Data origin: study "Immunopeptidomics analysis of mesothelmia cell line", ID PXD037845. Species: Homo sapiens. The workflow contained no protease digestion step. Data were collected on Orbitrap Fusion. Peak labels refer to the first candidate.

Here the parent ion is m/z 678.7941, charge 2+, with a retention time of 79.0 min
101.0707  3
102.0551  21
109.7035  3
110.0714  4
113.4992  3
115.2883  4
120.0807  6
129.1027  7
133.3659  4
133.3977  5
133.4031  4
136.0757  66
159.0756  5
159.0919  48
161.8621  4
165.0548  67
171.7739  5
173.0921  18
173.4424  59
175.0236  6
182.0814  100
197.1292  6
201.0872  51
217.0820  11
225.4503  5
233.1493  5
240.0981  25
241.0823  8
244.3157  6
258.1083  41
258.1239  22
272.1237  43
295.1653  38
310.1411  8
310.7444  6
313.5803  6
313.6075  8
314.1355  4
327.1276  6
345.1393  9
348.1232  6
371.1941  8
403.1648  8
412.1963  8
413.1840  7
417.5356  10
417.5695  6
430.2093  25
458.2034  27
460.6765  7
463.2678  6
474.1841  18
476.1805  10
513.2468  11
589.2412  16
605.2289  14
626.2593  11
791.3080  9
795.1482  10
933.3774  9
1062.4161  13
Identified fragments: {"y1 +Y": 182.08, "y2 +L": 295.17, "b2 +AE": 201.09, "b3 +A": 272.12, "b4 +W": 458.20, "b5 +M": 589.24, "b8 +SEQ": 933.38, "b9 +E": 1062.42, "a2": 173.09, "a4": 430.21, "SE internal": 217.08, "EQ-H2O internal": 240.10, "EQ internal": 258.11, "AW internal": 258.12, "SEQ-H2O internal": 327.13, "SEQ internal": 345.14, "MSE internal": 348.12, "QEL internal": 371.19, "SEQE internal": 474.18, "MSEQ internal": 476.18, "imm Q": 101.07, "imm E": 102.06, "imm Y": 136.08, "imm W": 159.09}
Best candidate: AEAWMSEQELY - almost certain, 99%
Modified residues: none
Molecular formula: C60H85N13O21S
Theoretical neutral mass: 1355.5704 Da
Intensity explained: 64%
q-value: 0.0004
Source protein: Spectrin beta chain, non-erythrocytic 1 (SPTBN1, Q01082)
Species: Homo sapiens
Order not shown by the fragments: A1-E2, S6-Q8